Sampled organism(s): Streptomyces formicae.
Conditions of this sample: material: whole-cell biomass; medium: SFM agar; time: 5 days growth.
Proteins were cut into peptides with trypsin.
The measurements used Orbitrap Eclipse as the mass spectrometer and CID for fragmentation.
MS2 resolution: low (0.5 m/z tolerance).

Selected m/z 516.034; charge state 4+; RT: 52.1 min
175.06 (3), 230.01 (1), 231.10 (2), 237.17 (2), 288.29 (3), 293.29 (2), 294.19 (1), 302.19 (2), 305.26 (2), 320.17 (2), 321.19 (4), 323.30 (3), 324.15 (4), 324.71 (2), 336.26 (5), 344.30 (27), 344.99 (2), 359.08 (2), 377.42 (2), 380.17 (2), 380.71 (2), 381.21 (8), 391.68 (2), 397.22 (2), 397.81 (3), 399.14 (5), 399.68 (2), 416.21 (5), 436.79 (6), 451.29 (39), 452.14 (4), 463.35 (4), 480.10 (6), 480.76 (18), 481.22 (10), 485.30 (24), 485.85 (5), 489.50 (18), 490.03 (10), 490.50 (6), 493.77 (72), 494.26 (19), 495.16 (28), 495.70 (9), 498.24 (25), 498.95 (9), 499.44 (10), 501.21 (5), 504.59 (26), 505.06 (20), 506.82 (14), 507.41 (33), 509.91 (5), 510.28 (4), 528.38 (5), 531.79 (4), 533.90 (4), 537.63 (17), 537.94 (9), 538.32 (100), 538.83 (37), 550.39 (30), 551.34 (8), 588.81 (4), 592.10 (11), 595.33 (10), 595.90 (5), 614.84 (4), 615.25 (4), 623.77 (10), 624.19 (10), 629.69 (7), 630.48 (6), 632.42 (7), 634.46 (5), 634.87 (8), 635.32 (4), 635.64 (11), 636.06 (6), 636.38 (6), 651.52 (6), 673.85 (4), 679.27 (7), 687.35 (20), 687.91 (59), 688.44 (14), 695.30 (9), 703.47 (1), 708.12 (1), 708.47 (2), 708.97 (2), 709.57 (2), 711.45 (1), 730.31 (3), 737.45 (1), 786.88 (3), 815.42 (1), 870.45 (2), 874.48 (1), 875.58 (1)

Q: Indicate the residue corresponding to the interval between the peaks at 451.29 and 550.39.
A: The gap equals 99.10 and corresponds to valine (V), which has a residue mass of 99.07.

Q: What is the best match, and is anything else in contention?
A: (+304.21)-RGELTVDNGQHVYLR, 99%

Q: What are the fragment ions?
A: 175.06 is y1 | 288.29 is y2 | 344.30 is y5^2 | 436.79 is y7^2 | 451.29 is y3 | 452.14 is y3 13C | 480.76 is b6^2 | 493.77 is y8^2 | 538.32 is b7^2 | 550.39 is y4 | 592.10 is b13^3 or y10-H2O^2 | 595.33 is b8^2 | 624.19 is b9^2 | 651.52 is y11^2 | 687.35 is y5 | 687.91 is b10^2